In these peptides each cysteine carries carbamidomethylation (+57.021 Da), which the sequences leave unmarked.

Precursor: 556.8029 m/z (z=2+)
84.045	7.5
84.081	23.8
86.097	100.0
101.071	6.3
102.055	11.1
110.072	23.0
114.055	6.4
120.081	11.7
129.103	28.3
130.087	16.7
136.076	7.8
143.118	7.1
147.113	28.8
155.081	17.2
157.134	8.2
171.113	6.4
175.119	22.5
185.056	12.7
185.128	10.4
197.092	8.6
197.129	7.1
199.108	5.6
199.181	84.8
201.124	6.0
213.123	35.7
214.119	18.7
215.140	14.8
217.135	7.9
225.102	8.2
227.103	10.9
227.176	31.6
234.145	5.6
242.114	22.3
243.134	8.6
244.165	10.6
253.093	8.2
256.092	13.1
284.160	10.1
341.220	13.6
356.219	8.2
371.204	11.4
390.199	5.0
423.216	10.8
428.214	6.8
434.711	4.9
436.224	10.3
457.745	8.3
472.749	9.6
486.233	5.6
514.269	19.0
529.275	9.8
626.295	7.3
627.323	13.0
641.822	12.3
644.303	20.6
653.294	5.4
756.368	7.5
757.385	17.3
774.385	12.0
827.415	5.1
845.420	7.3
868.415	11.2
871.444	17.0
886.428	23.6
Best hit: LIEIGTDHSK (confidence 0.99)
Precursor mass error: +3.5 ppm | Matched intensity: 54% | Bonds covered: 7 of 9 | Source protein: Carboxylesterase type B domain-containing protein (cest-25, Q9BL43) | Organism: Caenorhabditis elegans | Neutral mass: 1111.591 Da | Order not shown by the fragments: G5-T6
Annotation: 84.045: immonium E-H2O, 84.081: immonium K-NH3, 86.097: immonium L/I, 102.055: immonium E, 110.072: immonium H, 129.103: y1-H2O+, 130.087: y1-NH3+, 143.118: IG-CO internal, 147.113: y1+, 171.113: IG internal, 199.181: a2+, 215.140: IE-CO internal, 227.176: b2+, 234.145: y2+, 243.134: IE internal, 253.093: DH internal, 356.219: b3+, 371.204: y3+, 434.711: y8-H2O++, 486.233: y4+, 626.295: y6-H2O+, 644.303: y6+, 757.385: y7+, 868.415: y8-H2O+, 886.428: y8+

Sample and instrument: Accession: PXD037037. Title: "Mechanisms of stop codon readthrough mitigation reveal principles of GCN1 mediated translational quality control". Organisms in this study: Caenorhabditis elegans and Homo sapiens. The sample was digested using trypsin. Acquired on Q Exactive HF with HCD.